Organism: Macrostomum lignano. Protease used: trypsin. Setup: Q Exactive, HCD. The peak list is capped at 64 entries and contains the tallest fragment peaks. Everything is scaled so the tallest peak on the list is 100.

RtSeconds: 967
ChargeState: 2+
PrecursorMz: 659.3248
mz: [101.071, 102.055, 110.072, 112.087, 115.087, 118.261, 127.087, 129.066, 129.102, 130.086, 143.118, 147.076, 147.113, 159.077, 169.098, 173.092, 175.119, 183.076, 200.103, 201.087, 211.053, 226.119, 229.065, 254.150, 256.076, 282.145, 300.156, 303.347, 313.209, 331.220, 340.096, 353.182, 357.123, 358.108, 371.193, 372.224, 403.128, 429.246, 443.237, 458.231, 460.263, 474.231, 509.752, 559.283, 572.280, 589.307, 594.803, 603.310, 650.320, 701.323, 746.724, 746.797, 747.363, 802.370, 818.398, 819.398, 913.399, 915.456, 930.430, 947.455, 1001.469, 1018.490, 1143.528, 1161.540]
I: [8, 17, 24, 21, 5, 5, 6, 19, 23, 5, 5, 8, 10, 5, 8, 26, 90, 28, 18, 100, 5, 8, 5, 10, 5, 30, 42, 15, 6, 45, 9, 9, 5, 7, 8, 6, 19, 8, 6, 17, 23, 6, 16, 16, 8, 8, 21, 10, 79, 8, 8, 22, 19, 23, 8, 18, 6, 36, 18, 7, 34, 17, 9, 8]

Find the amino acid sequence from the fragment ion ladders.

Precursor: m/z 659.3248; charge: 2+; neutral mass: 1316.635 Da.

y ladder, read from the C-terminal end, beginning with water plus a proton (19.018):
y1 175.119: +156.101 = R
y2 331.220: +156.101 = R
y3 460.263: +129.043 = E
y4 589.307: +129.044 = E
y6 819.398: +230.091 = a gap, perhaps E + T, or M + V
y7 947.455: +128.057 = Q
y8 1018.490: +71.035 = A
Beyond the last y ion, up to the whole peptide (MH+): 299.15 = a gap, perhaps L/I + W

Take a proton (1.007) as the start and read the b series from the N-terminus:
b2 201.087: +200.080 = a gap, perhaps A + E
b3 300.156: +99.069 = V
b4 371.193: +71.037 = A
b 1143.528: +772.335 = an unresolved gap
Remainder from the last b ion to MH+ minus water: 156.10 = R

Sequence with mass gaps: <200.080>VAQ<230.091>EERR.

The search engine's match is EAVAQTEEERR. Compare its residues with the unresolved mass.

- EA: calculated 200.080, observed 200.080
- TE: calculated 230.090, observed 230.091
Its calculated mass is 1316.632 Da, and the precursor gives 1316.635.

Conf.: confident
Peaks accounted for: y1 (175.119), y2 (331.220), y3 (460.263), y4 (589.307), y6 (819.398), y7 (947.455), y7^2 (474.231), y8 (1018.490), y8^2 (509.752), y9^2 (559.283), y10^2 (594.803), b2 (201.087), b3 (300.156), b4 (371.193), b10 (1143.528), y2-18 (313.209), y3-17 (443.237), y4-17 (572.280), y5-17 (701.323), y6-17 (802.370), y7-17 (930.430), y8-17 (1001.469), b2-18 (183.076), b3-18 (282.145), b4-18 (353.182), a1 (102.055), a2 (173.092), precursor-18^2 (650.320), int AQ (200.103), Q immonium (101.071), R-17 immonium (112.087)